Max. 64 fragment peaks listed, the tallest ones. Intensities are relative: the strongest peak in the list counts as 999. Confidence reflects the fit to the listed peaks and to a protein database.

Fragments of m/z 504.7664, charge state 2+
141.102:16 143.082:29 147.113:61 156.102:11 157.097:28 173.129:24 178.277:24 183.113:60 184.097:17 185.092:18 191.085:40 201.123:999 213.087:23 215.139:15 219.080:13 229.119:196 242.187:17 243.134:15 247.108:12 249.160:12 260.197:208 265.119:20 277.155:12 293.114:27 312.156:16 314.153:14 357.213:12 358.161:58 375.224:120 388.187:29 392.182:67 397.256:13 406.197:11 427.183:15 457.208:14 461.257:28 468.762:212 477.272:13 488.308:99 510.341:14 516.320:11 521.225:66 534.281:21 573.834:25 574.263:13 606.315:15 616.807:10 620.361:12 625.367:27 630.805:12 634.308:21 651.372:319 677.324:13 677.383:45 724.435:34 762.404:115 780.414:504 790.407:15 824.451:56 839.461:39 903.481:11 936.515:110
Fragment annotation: y1 147.113, y2 260.197, y3 375.224, y4 488.308, y5 651.372, y6 780.414, b2 229.119, b3 358.161, b4 521.225, b5 634.308, y2-H2O 242.187, y3-H2O 357.213, y6-H2O 762.404, a2 201.123, a5 606.315, internal LE-CO 215.139, internal LE 243.134, internal YL-CO 249.160, internal EY-CO 265.119, internal YL 277.155, internal EY 293.114, internal LEY-H2O 388.187, internal YLD 392.182, internal LEY 406.197
Best hit: DLEYLDLK [very strong, 99%]
Modifications: none
Chemical formula: C46H73N9O16
Precursor mass error: +0.7 ppm
Backbone bonds with an ion: 6 of 7
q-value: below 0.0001

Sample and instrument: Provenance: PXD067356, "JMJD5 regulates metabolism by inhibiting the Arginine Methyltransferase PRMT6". Species in the dataset: Homo sapiens and Mus musculus. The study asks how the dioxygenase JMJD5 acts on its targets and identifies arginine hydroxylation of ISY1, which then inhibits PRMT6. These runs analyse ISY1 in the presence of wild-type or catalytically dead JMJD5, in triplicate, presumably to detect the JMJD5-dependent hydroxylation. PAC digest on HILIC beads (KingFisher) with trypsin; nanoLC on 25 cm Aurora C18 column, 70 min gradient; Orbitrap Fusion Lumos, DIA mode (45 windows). Experimental condition: genotype: JMJD5 wild type. Protein cleavage by trypsin. Note that the data were acquired on Orbitrap Fusion Lumos with HCD fragmentation.